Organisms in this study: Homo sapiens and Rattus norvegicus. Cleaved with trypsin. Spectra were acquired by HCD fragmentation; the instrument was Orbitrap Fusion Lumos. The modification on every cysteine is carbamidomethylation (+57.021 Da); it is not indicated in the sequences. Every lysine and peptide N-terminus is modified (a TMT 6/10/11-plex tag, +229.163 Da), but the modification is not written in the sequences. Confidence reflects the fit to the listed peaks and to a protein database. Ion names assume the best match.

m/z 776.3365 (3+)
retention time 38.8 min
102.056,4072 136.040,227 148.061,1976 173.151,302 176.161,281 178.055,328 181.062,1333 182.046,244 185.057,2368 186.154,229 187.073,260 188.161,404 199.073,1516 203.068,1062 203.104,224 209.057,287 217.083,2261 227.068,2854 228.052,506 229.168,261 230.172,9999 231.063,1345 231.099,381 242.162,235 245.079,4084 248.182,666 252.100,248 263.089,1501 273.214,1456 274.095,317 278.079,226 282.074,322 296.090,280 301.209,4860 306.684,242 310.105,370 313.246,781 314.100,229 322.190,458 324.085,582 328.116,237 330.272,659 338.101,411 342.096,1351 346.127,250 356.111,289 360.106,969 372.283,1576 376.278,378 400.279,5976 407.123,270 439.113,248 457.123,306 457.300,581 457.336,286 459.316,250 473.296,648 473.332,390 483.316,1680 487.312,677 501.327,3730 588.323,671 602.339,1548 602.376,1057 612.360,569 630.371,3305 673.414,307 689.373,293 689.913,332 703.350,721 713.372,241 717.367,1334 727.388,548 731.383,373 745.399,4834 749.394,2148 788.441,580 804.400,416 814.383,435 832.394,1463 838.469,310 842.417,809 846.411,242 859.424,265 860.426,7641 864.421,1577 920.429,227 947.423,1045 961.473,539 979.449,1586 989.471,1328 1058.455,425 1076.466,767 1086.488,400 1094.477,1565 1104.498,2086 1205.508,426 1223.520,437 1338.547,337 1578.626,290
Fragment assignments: 148.06 y1+ | 263.09 y2+ | 749.39 y4+ | 864.42 y5+ | 979.45 y6+ | 1094.48 y7+ | 1223.52 y8+ | 1338.55 y9+ | 301.21 b1+ | 400.28 b2+ | 501.33 b3+ | 630.37 b4+ | 745.40 b5+ | 860.43 b6+ | 989.47 b7+ | 1104.50 b8+ | 1578.63 b12+ | 245.08 y2-H2O+ | 731.38 y4-H2O+ | 846.41 y5-H2O+ | 1076.47 y7-H2O+ | 1205.51 y8-H2O+ | 483.32 b3-H2O+ | 612.36 b4-H2O+ | 727.39 b5-H2O+ | 842.42 b6-H2O+ | 1086.49 b8-H2O+ | 273.21 a1+ | 372.28 a2+ | 473.33 a3+ | 602.38 a4+ | 961.47 a7+ | 203.07 DD-CO internal | 203.10 TE-CO internal | 231.06 DD internal | 231.10 TE internal | 328.12 TED-H2O internal | 342.10 EDD-H2O internal | 346.13 TED internal | 360.11 EDD internal | 459.32 KE-CO internal | 473.30 DK internal | 487.31 KE internal | 588.32 DDK internal | 602.34 DKE internal | 703.35 DDDK internal | 717.37 DDKE internal | 102.06 Imm-E | 230.17 tag ion
Sequence: AVTEDDEDEDDDKEDE - 0.99
PTMs: only the fixed ones
Molecular formula: C87[13C]8H145N19[15N]2O46
Precursor error: +0.6 ppm
Bond coverage: 14 of 15
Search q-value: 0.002
Protein match: Testican-1 (SPOCK1, Q08629)
Organism: Homo sapiens
Peptide ends: one end was not made by the enzyme